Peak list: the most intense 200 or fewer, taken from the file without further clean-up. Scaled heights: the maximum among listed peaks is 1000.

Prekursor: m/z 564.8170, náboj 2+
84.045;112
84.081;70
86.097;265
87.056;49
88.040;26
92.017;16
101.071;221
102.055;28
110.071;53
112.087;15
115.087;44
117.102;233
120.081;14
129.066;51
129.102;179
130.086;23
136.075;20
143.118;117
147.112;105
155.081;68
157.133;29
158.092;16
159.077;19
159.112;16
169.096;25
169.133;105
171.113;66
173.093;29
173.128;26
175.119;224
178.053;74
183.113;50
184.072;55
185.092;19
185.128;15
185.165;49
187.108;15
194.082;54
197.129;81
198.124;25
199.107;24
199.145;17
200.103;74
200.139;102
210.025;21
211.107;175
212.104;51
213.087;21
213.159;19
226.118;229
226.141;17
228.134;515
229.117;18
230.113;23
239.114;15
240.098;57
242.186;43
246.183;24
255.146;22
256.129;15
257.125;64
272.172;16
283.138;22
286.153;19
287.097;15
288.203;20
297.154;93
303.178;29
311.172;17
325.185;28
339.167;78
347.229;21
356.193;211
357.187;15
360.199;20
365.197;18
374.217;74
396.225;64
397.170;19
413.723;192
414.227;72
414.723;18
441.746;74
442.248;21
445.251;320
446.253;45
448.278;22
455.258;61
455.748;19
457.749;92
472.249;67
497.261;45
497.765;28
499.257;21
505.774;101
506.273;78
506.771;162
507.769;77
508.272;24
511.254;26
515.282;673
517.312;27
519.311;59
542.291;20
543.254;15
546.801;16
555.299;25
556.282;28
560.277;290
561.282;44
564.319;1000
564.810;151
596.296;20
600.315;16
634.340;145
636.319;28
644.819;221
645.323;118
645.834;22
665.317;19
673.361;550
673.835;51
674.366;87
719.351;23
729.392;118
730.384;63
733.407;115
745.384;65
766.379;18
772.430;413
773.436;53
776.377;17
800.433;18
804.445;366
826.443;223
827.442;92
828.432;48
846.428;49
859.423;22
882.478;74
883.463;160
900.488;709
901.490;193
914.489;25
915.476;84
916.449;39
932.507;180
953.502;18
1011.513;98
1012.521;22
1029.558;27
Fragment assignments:
- y1, 147.11
- y2, 246.18
- y3, 347.23
- y4, 448.28
- y5, 519.31
- y6, 634.34
- y7, 733.41
- y8, 804.45
- y9, 932.51
- y10, 1029.56
- y10^2, 515.28
- b2, 197.13
- b3, 325.19
- b4, 396.23
- b9, 883.46
- y1-H2O, 129.10
- y1-NH3, 130.09
- y9-H2O, 914.49
- y9-NH3, 915.48
- y9-H2O^2, 457.75
- y10-NH3^2, 506.77
- a2, 169.13
- internal PQA, 297.15
- internal PQAVD, 511.25
- Imm-Q-NH3, 84.05
- Imm-K-NH3, 84.08
- Imm-D, 88.04
- Imm-Q, 101.07
Candidates, best first:
- VPQAVDATTVK | 0.99
Modified residues: none | Calculated monoisotopic mass: 1127.6186 Da | Share of listed intensity explained: 24% | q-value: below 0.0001 | Precursor neutral mass: 1127.619 Da | Residues whose order the peaks leave open: none
Probable second peptide in the scan: VQQVLDAAQR, 2+, precursor 564.31. Ions: y1 175.12, b2 228.13, y2 303.18, b3 356.19, y3 374.22, y4 445.25, b4 455.26, y5 560.28, y6 673.36, y7 772.43, y8 900.49, b9 953.50

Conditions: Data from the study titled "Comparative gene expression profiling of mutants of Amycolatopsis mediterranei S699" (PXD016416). Species: Amycolatopsis mediterranei S699. The proteins underwent trypsin digestion. Mass spectrometer: Q Exactive.